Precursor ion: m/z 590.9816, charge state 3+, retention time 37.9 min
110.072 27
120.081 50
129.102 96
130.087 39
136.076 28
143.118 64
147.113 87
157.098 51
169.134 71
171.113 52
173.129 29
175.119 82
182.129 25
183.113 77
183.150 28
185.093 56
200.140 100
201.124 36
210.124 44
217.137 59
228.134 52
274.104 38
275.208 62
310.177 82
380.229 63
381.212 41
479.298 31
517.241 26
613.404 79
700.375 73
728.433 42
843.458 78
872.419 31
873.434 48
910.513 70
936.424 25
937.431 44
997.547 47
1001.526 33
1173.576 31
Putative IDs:
1. QVVAVTGDGTN(deam)DGPALKK | probable, 90%
PTMs: deamidation on N11
Elemental formula: C75H127N21O28
Theoretical neutral mass: 1769.9159 Da
Intensity explained: 60%
Backbone bonds with an ion: 8 of 17
Neutral mass: 1769.923 Da
Stretches of unproven order: Q1-V2, V3-T6, G7-D8, G9-T10, G13-L16
Peaks accounted for:
- y1, 147.11
- y2, 275.21
- y6, 613.40
- y7, 728.43
- y8, 843.46
- y10, 1001.53
- y12, 1173.58
- b2, 228.13
- y1-H2O, 129.10
- y1-NH3, 130.09
- b2-H2O, 210.12
- b3-NH3, 310.18
- b4-H2O, 380.23
- b4-NH3, 381.21
- b5-H2O, 479.30
- a2, 200.14
- int VA-CO, 143.12
- int VA, 171.11
- int VT-CO, 173.13
- int VT-H2O, 183.11
- int VT, 201.12
- int TGD, 274.10

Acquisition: Sample origin: Homo sapiens. The sample: clinical group: histologically normal; time: adult; material: frontal cortex; extract: SDS-PAGE gel protein fractionation; method: gel fractionation, LTQ Orbitrap Elite; fraction: 06. The enzyme used for digestion was trypsin. Fragmentation was done with HCD.